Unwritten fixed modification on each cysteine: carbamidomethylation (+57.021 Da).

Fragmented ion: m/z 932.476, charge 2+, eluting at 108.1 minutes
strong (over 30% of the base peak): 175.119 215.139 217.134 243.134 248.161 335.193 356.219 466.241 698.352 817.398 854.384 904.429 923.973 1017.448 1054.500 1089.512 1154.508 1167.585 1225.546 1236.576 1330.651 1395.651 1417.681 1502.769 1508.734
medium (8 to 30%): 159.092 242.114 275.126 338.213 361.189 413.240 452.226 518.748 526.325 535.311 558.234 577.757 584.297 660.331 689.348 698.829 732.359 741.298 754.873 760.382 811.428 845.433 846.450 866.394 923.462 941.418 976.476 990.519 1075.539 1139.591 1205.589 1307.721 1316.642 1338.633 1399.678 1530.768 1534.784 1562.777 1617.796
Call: ELLLGLAHYLCDQYR
Reliability: 99%
Lower-ranked matches: none found
Mods: only the fixed ones | Elemental formula: C84H130N22O24S | Calculated mass: 1862.9349 Da | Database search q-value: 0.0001 | Species: Bombyx mori | Precursor neutral mass: 1862.937 Da
Peak labels:
175.12: y1
466.24: y3
741.30: y5
854.38: y6
1017.45: y7
1154.51: y8
577.76: y8 2+
1225.55: y9
1338.63: y10
1395.65: y11
1508.73: y12
754.87: y12 2+
243.13: b2
356.22: b3
526.33: b5
215.14: a2
Another precursor seems to contribute: SGPFGQIFRPDNFVFGQSGAGNNWAK, charge 3, m/z 933.45; its peaks: b3 242.11, y8 817.40, y9 904.43, b9 990.52, y11 1089.51, y12 1236.58, b12 1316.64, b14 1562.78

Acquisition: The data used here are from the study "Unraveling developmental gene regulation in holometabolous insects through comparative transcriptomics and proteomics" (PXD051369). The sample material stems from Bombyx mori. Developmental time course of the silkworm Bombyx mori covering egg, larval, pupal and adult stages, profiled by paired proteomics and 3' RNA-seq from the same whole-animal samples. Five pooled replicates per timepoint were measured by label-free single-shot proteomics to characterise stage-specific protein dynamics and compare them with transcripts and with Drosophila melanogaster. Sample details: material: whole animal; time: egg, freshly laid (white); stage: egg. The protein sample was treated with trypsin for digestion. The measurements used Orbitrap Exploris 480 as the mass spectrometer and HCD for fragmentation.